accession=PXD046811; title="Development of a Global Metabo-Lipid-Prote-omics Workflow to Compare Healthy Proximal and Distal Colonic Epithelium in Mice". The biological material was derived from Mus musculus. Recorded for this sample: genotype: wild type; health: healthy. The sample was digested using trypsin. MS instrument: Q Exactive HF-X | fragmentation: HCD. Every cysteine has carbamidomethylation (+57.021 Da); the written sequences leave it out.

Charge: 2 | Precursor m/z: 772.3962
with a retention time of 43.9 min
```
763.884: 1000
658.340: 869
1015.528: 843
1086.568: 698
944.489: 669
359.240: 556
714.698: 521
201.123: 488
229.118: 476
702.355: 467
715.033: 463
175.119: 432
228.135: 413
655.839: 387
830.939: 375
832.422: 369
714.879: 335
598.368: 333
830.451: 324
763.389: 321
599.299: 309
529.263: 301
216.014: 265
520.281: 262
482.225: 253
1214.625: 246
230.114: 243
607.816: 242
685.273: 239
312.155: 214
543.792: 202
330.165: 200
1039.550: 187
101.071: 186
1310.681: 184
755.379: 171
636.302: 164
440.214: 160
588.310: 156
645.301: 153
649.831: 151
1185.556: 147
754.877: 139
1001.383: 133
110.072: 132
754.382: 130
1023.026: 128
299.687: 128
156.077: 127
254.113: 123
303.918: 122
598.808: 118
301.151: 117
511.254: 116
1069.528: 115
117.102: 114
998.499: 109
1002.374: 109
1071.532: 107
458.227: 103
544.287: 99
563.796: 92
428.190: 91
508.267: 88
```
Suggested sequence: DLTQAANKNNDALR
ID confidence: secure, 99%
Runners-up: none close
Calculated mass: 1542.7750 Da
Precursor mass error: +1.8 ppm
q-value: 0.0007
Protein match: Desmin (Des, P31001)
Taxon: Mus musculus
Observed mass: 1542.778 Da
Termini: one end was not made by the enzyme
Order taken from the database: N10-D11, A12-L13
Fragment matches:
```
763.884: 1000 (precursor-NH3++)
658.340: 869 (y(12)++)
1015.528: 843 (y(9))
1086.568: 698 (y(10))
944.489: 669 (y(8))
359.240: 556 (y(3))
714.698: 521 (?)
201.123: 488 (a(2))
229.118: 476 (b(2))
702.355: 467 (y(6))
715.033: 463 (?)
175.119: 432 (y(1))
228.135: 413 (?)
655.839: 387 (?)
830.939: 375 (?)
832.422: 369 (?)
714.879: 335 (y(13)++)
598.368: 333 (?)
830.451: 324 (y(7))
763.389: 321 (precursor-H2O++)
599.299: 309 (y(11)-NH3++)
529.263: 301 (b(5))
216.014: 265 (?)
520.281: 262 (?)
482.225: 253 (?)
1214.625: 246 (y(11))
230.114: 243 (internal-TQ)
607.816: 242 (y(11)++)
685.273: 239 (?)
312.155: 214 (b(3)-H2O)
543.792: 202 (y(10)++)
330.165: 200 (b(3))
1039.550: 187 (?)
101.071: 186 (immonium Q)
1310.681: 184 (?)
755.379: 171 (?)
636.302: 164 (?)
440.214: 160 (b(4)-H2O)
588.310: 156 (y(5))
645.301: 153 (?)
649.831: 151 (y(12)-NH3++)
1185.556: 147 (b(11))
754.877: 139 (?)
1001.383: 133 (?)
110.072: 132 (?)
754.382: 130 (?)
1023.026: 128 (?)
299.687: 128 (?)
156.077: 127 (?)
254.113: 123 (?)
303.918: 122 (?)
598.808: 118 (y(11)-H2O++)
301.151: 117 (internal-TQA)
511.254: 116 (b(5)-H2O)
1069.528: 115 (y(10)-NH3)
117.102: 114 (?)
998.499: 109 (y(9)-NH3)
1002.374: 109 (?)
1071.532: 107 (?)
458.227: 103 (b(4))
544.287: 99 (?)
563.796: 92 (?)
428.190: 91 (?)
508.267: 88 (y(9)++)
```